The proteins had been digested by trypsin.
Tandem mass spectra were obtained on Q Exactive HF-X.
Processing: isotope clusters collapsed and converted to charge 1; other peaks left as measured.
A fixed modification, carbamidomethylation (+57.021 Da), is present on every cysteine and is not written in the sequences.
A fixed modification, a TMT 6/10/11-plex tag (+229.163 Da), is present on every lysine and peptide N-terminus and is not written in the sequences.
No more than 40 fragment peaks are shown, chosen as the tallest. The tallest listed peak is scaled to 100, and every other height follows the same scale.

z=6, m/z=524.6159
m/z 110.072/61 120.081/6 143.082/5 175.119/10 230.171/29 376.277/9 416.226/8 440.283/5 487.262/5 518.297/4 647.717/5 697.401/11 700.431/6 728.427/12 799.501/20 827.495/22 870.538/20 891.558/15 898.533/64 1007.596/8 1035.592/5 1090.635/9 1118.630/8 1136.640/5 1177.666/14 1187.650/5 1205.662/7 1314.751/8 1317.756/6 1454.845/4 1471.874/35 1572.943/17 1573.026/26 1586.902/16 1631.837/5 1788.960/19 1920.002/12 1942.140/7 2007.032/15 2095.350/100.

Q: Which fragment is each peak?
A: 110.072 -> imm. H, 120.081 -> imm. F, 175.119 -> y1, 230.171 -> whole tag, 416.226 -> y4, 440.283 -> b2-NH3, 487.262 -> y5, 518.297 -> b8 2+, 697.401 -> y7, 700.431 -> a5, 728.427 -> b5, 799.501 -> a6, 827.495 -> b6, 870.538 -> a7, 898.533 -> b7, 1007.596 -> a8, 1035.592 -> b8, 1118.630 -> b9-H2O, 1136.640 -> b9, 1205.662 -> b10-H2O, 1454.845 -> y12-NH3, 1471.874 -> y12, 1586.902 -> y13, 1788.960 -> y15, 1920.002 -> y16, 2007.032 -> y17

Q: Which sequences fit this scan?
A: RAPSSVAHTSMSDN[+0.9840]GGFKRPLAPSGR - confident, 99%

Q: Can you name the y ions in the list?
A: y1, y4, y5, y7, y12, y13, y15, y16 and y17.

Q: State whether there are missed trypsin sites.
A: 2 missed: after R1 and K18.

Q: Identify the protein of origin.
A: U5 small nuclear ribonucleoprotein TSSC4 (TSSC4, Q9Y5U2), residues 106 to 131.